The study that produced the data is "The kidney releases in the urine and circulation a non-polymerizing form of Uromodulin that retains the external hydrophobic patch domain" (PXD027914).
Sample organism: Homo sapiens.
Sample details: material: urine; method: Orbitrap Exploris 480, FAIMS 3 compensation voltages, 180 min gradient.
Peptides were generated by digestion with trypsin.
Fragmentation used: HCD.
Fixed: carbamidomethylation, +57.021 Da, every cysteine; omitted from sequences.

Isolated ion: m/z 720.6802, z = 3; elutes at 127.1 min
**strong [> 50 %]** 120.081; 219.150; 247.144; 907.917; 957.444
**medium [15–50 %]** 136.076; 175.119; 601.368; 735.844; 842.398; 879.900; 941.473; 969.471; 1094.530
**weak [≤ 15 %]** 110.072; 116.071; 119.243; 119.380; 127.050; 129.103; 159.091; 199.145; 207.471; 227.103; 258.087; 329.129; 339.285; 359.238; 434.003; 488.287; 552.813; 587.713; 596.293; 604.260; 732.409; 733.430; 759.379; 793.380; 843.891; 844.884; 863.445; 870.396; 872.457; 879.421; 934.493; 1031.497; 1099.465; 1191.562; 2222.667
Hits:
- VFVGATDSAVPCAMMLELAR and a sodium ion in place of a proton (+21.982 Da), position not fixed by the fragments (90%)
Measured neutral mass: 2159.019 Da
Marked peaks:
y1+ 175.119
y3+ 359.238
y4+ 488.287
y5+ 601.368
y6+ 732.409
y7+ 863.445
y8+ 934.493
y9+ 1094.530
y10+ 1191.562
y10++ 596.293
y15++ 843.891
y17++ 907.917
y18++ 957.444
b2+ 247.144
b9+ 870.396
b10+ 969.471
a2+ 219.150
a9+ 842.398
a10+ 941.473
internal-PCA 329.129
imm. F 120.081